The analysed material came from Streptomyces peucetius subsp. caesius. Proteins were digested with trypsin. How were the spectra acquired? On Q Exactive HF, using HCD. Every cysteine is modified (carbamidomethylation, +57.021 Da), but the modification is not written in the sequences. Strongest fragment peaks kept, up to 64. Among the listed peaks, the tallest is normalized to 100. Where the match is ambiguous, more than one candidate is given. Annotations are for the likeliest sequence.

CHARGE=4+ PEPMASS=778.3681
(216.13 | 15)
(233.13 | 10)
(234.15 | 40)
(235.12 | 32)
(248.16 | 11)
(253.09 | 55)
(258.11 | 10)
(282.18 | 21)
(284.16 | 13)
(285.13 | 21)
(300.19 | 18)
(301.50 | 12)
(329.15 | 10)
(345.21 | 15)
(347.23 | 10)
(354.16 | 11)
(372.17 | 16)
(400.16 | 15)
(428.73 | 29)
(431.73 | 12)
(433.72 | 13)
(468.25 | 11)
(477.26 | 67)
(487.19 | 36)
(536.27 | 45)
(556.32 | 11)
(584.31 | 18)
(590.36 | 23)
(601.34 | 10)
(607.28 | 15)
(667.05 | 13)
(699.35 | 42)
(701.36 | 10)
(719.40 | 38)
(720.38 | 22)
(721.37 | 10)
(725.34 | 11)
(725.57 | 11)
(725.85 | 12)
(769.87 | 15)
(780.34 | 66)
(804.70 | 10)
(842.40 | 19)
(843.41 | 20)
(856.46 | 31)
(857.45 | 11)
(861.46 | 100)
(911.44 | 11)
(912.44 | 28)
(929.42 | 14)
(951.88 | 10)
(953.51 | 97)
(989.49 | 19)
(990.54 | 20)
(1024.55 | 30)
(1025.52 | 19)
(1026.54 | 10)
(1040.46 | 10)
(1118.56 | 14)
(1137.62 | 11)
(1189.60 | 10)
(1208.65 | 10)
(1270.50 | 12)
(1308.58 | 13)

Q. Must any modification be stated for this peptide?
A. No modification to report.

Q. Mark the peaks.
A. {"y2": 234.15, "y3": 347.23, "y6": 590.36, "y7": 719.40, "y8": 856.46, "y8^2": 428.73, "y9": 953.51, "y9^2": 477.26, "y10": 1024.55, "y11": 1137.62, "y12": 1208.65, "y23^3": 804.70, "b3": 300.19, "b5": 584.31, "b6": 699.35, "b9": 1040.46, "b11": 1270.50, "b17^2": 951.88, "y2-18": 216.13, "y9-18^2": 468.25, "y18-17^2": 912.44, "b3-18": 282.18, "a5": 556.32, "int. PH": 235.12, "int. HD": 253.09, "int. DAA": 258.11, "int. FH": 285.13, "int. DAAA": 329.15, "int. SFH": 372.17, "int. FHD": 400.16, "int. SFHD": 487.19}

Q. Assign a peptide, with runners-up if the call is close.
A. IVSFHDPEDDDSCKDAAALAPHEATALSK - confident

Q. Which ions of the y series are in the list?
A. y2, y3, y6, y7, y8, y9, y10, y11, y12 and y23.